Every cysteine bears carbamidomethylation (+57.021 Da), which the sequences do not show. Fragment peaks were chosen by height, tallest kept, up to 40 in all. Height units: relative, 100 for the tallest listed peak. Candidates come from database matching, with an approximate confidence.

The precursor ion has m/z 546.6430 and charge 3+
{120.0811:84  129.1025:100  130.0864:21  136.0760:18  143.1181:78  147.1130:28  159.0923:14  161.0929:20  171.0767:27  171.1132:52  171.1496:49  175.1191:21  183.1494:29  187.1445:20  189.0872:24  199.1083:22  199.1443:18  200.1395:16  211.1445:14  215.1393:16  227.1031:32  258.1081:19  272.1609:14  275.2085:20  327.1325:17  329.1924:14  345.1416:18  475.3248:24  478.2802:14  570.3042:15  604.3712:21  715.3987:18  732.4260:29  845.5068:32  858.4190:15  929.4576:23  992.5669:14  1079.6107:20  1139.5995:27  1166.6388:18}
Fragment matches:
120.0811  Imm-F
129.1025  y1-H2O+
130.0864  y1-NH3+
143.1181  a2+
147.1130  y1+
161.0929  int TS-CO
171.0767  int TS-H2O
171.1132  b2+
187.1445  int IT-CO
189.0872  int TS
215.1393  int IT
258.1081  int QE
272.1609  int GIT
275.2085  y2+
327.1325  int QES-H2O
345.1416  int QES
475.3248  y4+
604.3712  y5+
715.3987  y6-NH3+
732.4260  y6+
845.5068  y7+
1079.6107  y9+
1166.6388  y10+
Match: IGITSSSFIQESLKK [0.99]
Mods: none
Matched intensity: 67%
Cleavages seen: 9 of 14
Source protein: Amino acid ABC transporter, amino acid-binding protein, putative (TDE_2092, Q73KX5)
Position in protein: 158-172
Organism: Treponema denticola
Precursor neutral mass: 1636.907 Da
Residues the ladder does not order: I1-G2, I3-S5, S7-F8, S12-L13

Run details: Sample: Treponema denticola ATCC 35405. Sample details: strain: ATCC 35405. Enzyme used for proteolysis: trypsin. Acquired on Q Exactive with HCD.